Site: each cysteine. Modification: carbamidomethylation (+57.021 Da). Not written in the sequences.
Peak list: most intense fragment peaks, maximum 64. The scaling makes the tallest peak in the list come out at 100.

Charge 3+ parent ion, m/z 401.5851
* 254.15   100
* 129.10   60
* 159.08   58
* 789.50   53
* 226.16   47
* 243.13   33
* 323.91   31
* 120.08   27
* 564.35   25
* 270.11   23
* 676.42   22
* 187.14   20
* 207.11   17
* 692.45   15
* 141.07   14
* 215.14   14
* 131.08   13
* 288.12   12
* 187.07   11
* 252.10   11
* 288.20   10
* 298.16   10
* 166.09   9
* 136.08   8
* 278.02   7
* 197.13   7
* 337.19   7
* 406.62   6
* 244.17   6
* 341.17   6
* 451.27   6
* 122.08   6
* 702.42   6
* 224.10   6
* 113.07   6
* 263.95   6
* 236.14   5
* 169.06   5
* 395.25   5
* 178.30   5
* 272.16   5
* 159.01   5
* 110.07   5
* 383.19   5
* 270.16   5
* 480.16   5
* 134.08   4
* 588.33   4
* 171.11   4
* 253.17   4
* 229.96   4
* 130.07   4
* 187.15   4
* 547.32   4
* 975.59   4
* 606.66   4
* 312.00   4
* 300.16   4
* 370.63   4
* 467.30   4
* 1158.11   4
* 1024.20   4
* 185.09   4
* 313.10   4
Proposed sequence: VKWPKYIRL
Confidence: 0.90
Modified residues: none; Formula: C60H95N15O11; Theoretical neutral mass: 1201.7335 Da; Precursor mass error: -0.1 ppm; Intensity explained: 15%; Cleavages seen: 5 of 8; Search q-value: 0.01; Protein: Large ribosomal subunit protein eL8 (rpl-7A, Q966C6); Residues: 56-64; Protein's organism: Caenorhabditis elegans; Stretches of unproven order: V1-K2, Y6-I7, R8-L9
Fragment matches: 789.50 (y6), 564.35 (y4), 692.45 (y5), 288.20 (y2), 136.08 (Imm-Y), 395.25 (y6 2+), 547.32 (y4-NH3), 975.59 (y7)

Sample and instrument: Sample from Caenorhabditis elegans. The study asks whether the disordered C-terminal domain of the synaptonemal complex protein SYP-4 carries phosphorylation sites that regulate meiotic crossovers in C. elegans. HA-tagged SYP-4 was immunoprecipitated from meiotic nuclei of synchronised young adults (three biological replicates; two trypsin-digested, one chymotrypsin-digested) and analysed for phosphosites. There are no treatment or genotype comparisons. Recorded for this sample: strain: syp-4::ha(ie29); gfp::cosa-1(meIs8); genotype: HA-tagged SYP-4, GFP-tagged COSA-1; material: meiotic nuclei from germline; time: young adult (48 hours after L1); medium: peptone-enriched nematode growth medium with E. coli OP50; treatment: bait: anti-HA antibody (SYP-4::HA); extract: anti-HA immunoprecipitation, in-gel digestion. The digest was prepared with chymotrypsin.